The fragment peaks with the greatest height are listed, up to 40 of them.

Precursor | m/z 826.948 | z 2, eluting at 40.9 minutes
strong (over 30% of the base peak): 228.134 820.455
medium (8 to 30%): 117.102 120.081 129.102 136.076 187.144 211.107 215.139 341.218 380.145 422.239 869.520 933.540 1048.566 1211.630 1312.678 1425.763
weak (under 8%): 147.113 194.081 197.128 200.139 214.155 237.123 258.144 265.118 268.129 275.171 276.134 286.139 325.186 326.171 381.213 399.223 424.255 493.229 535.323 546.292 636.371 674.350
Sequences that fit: {"VQITYDLPSTLFQK": 0.99}
Modifications: none
Elemental formula: C77H121N17O23
Explained intensity: 90%
Backbone bonds with an ion: 11 of 13
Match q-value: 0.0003
Measured neutral mass: 1651.881 Da
Residues the ladder does not order: V1-Q2, P8-S9
Interpreted peaks:
ion	m/z
y1	147.113
y2	275.171
y3	422.239
y4	535.323
y5	636.371
y7	820.455
y8	933.540
y9	1048.566
y10	1211.630
y11	1312.678
y12	1425.763
b2	228.134
b3	341.218
y1-H2O	129.102
y2-NH3	258.144
b2-NH3	211.107
b4-H2O	424.255
a2	200.139
int IT-CO	187.144
int IT-H2O	197.128
int IT	215.139
int TY-CO	237.123
int TY	265.118
int PST-H2O	268.129
int FQ	276.134
int PST	286.139
int DLP	326.171
int TYD	380.145
int LPST	399.223
int ITYD	493.229
int PSTLF	546.292
int PSTLFQ	674.350
F immonium	120.081
Y immonium	136.076

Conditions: Proteolysis: trypsin. Acquisition details: instrument Q Exactive, fragmentation HCD.